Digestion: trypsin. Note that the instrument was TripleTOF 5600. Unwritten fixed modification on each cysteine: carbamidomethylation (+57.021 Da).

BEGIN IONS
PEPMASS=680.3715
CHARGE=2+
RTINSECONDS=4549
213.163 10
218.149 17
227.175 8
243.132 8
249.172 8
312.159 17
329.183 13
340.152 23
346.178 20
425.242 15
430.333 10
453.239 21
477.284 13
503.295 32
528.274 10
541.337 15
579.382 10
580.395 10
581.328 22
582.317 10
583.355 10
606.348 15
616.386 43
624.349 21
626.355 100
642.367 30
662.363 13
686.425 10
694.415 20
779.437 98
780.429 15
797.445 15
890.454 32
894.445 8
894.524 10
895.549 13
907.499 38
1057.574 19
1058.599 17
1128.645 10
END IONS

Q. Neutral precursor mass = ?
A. The value is 1358.728 Da, the product of (m/z − 1.00728) and 2.

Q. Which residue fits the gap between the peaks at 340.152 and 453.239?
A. Delta = 113.087; match: leucine or isoleucine (L/I) (residue mass 113.084).

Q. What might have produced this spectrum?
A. [Gln->pyro-Glu]-QDILQYITNLR
Probability: 90%

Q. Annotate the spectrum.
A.
a3	312.16
ITN internal	329.18
b3	340.15
a4	425.24
b4	453.24
y4	503.30
y5	616.39
y6	779.44
y7	907.50